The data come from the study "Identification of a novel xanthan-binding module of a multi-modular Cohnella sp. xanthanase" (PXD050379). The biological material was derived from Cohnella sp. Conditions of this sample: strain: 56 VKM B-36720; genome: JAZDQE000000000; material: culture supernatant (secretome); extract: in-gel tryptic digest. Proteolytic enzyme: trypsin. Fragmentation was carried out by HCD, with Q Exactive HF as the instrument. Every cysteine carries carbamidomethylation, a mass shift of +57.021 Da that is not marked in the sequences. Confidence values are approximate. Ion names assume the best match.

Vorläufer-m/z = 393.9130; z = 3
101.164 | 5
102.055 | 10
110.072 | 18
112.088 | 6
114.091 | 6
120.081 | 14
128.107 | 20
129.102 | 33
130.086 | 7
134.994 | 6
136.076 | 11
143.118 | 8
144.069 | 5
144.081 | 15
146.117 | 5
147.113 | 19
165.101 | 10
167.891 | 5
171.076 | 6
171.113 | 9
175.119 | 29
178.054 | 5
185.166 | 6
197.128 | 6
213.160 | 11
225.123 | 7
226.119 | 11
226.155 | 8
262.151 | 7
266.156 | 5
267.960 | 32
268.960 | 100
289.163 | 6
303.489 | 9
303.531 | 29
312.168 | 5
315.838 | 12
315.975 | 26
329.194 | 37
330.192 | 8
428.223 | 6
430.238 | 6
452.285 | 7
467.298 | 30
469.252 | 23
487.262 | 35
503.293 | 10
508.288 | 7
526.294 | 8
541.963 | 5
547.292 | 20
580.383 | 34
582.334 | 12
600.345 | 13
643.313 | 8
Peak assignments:
y1 175.12
y3 329.19
y3^2+ 165.10
y4 430.24
y5 487.26
y6 600.35
b2 226.16
b4 467.30
b5 580.38
y3-NH3 312.17
y5-H2O 469.25
y6-H2O 582.33
int. PQII 452.29
immonium R-NH3 112.09
Best hit: KPQIIIGTPGR (very strong)
Chemical formula: C53H94N16O14 | Calculated mass: 1178.7135 Da | Explained intensity: 32% | Backbone bonds with an ion: 7 of 10 | Precursor neutral mass: 1178.717 Da | Residues whose order the peaks leave open: K1-P2, Q3-I4, P9-G10